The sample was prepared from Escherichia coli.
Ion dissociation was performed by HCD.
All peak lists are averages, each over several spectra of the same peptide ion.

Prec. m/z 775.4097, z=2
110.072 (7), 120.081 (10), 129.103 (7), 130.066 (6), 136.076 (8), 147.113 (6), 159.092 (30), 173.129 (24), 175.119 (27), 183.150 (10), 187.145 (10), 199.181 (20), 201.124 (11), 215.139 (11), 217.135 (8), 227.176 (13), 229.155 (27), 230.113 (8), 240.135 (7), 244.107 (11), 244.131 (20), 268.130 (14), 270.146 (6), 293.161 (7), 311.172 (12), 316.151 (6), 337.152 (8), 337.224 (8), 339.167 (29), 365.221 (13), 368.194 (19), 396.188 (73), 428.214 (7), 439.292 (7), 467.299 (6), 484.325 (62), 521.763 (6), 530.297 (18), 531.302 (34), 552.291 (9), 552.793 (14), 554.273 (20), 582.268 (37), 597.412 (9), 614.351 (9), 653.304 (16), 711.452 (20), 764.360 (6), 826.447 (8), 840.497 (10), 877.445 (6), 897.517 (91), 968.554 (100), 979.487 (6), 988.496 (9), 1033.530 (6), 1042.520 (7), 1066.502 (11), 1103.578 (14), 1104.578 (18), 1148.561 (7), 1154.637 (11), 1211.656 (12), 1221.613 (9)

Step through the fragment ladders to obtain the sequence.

At charge 2+, a precursor m/z of 775.4097 gives a neutral mass of 1548.805 Da.

Starting from water plus a proton (19.018), the y series reads from the C-terminus:
y1 175.119: +156.101 = R
y 484.325: +309.206 = an unresolved gap
y 597.412: +113.087 = L/I
y 711.452: +114.040 = N
y 840.497: +129.045 = E
y 897.517: +57.020 = G
y 968.554: +71.037 = A
y 1154.637: +186.083 = W
y 1211.656: +57.019 = G
Delta mass, final y ion to intact peptide (MH+): 338.16 = an unresolved gap

b ions read from the N-terminal end; the starting point is a proton (1.007):
b 268.130: +267.123 = an unresolved gap
b 339.167: +71.037 = A
b 396.188: +57.021 = G
b 582.268: +186.080 = W
b 653.304: +71.036 = A
b 1066.502: +413.198 = an unresolved gap

Reading, N- to C-terminus: [267.123]AGWAGENL[309.206]R (unresolved stretches are given as masses). Read L as L or I.

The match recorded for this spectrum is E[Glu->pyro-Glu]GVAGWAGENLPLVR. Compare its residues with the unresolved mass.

The gap of 267.123 is E[Glu->pyro-Glu]GV, calculated 267.122.
The gap of 309.206 is PLV, calculated 309.205.
Calculated mass 1548.805 Da; observed 1548.805 Da.

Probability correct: 0.99
Marked peaks:
y1: 175.119
y4: 484.325
y5: 597.412
y6: 711.452
y7: 840.497
y8: 897.517
y9: 968.554
y10: 1154.637
y11: 1211.656
b3: 268.130
b4: 339.167
b5: 396.188
b6: 582.268
b7: 653.304
b11: 1066.502
y4-NH3: 467.299
a3: 240.135
a4: 311.172
a5: 368.194
a6: 554.273
int(GW): 244.107
imm(W): 159.092